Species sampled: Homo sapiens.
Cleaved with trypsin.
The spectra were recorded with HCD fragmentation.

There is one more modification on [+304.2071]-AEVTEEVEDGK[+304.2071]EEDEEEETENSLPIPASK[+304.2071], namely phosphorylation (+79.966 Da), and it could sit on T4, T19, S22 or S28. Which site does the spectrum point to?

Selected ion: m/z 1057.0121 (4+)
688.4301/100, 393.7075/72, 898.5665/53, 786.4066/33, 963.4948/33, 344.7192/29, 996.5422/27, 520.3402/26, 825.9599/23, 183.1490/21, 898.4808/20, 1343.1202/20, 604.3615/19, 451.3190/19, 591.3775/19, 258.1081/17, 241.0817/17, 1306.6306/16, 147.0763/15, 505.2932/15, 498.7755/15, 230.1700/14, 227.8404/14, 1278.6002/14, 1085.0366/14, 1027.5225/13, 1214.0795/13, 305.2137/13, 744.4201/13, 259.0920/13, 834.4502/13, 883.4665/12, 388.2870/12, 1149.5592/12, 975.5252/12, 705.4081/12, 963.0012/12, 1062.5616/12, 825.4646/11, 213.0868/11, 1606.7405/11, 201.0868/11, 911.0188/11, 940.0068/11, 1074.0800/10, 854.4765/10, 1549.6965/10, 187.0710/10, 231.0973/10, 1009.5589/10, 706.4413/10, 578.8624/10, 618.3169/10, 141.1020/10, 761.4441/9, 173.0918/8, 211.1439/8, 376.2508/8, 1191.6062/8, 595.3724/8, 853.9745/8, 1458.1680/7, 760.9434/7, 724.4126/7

Assigned site S28: [+304.2071]-AEVTEEVEDGK[+304.2071]EEDEEEETENSLPIPAS[+79.9663]K[+304.2071]. The assignment to S28 agrees with y4^2+ at 393.7075, y4 at 786.4066 and y6 at 996.5422, while the assignment to S22 does not. Modification at S28 explains y4^2+ at 393.7075, y4 at 786.4066 and y6 at 996.5422; modification at T19 does not. For y4^2+ at 393.7075, y4 at 786.4066 and b6 at 963.4948, S28 gives a match and placement on T4 gives none.

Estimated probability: 0.99
Ion assignments: 451.3190 is y1; 618.3169 is y2; 786.4066 is y4; 393.7075 is y4^2+; 996.5422 is y6; 498.7755 is y6^2+; 376.2508 is b1; 505.2932 is b2; 604.3615 is b3; 705.4081 is b4; 834.4502 is b5; 963.4948 is b6; 1062.5616 is b7; 1191.6062 is b8; 1306.6306 is b9; 898.4808 is b11^2+; 963.0012 is b12^2+; 1027.5225 is b13^2+; 1085.0366 is b14^2+; 1149.5592 is b15^2+; 1214.0795 is b16^2+; 1278.6002 is b17^2+; 1343.1202 is b18^2+; 1458.1680 is b20^2+; 520.3402 is y2-H3PO4; 591.3775 is y3-H3PO4; 688.4301 is y4-H3PO4; 344.7192 is y4-H3PO4^2+; 898.5665 is y6-H3PO4; 1549.6965 is b22-H2O^2+; 1606.7405 is b23-NH3^2+; 183.1490 is internal-LP-CO; 211.1439 is internal-LP; 213.0868 is internal-TE-H2O; 231.0973 is internal-TE; 241.0817 is internal-EE-H2O; 259.0920 is internal-EE; 305.2137 is cleaved tag